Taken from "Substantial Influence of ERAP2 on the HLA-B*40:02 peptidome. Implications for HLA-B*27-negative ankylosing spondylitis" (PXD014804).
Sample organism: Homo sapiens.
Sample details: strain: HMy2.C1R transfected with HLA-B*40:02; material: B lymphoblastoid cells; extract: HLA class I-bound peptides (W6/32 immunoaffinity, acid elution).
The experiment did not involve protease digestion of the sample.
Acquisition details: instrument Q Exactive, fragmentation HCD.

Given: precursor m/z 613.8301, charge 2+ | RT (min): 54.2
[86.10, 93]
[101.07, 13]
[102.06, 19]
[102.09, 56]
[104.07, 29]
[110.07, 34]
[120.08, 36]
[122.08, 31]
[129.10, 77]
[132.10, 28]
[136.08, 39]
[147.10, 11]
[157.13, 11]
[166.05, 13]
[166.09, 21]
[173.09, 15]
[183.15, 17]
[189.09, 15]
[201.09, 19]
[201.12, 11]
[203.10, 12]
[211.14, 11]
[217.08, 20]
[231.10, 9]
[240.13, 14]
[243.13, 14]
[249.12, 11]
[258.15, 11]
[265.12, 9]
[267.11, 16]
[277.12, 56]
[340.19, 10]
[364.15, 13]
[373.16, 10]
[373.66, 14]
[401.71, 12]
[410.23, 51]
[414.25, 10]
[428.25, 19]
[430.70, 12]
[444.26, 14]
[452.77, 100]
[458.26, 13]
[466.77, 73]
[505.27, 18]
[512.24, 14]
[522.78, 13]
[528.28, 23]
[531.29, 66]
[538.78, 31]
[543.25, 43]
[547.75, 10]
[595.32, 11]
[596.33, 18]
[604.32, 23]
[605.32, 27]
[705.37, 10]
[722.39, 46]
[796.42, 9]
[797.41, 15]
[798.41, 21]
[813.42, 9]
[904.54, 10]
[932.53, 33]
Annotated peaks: immonium L/I (86.10), b8++ (466.77), b9++ (531.29), y2-H2O+ (277.12), b7++ (410.23), b6+ (722.39), immonium F (120.08), b8+ (932.53), precursor-NH3++ (605.32), y1+ (166.09), immonium E (102.06), y4+ (505.27), b2-H2O+ (240.13), b8-NH3++ (458.26), b9-NH3++ (522.78), b7-NH3++ (401.71), b2+ (258.15), b6-NH3+ (705.37), a8+ (904.54), b3+ (414.25), internal PIE (340.19), y7+ (813.42)
Best candidate: KERPPNPIEF
Confidence in the match: 99%
Elemental formula: C56H87N15O16
Calculated monoisotopic mass: 1225.6455 Da
Share of listed intensity explained: 41%
Bond coverage: 6 of 9
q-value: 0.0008
Residues the ladder does not order: K1-E2, P4-N6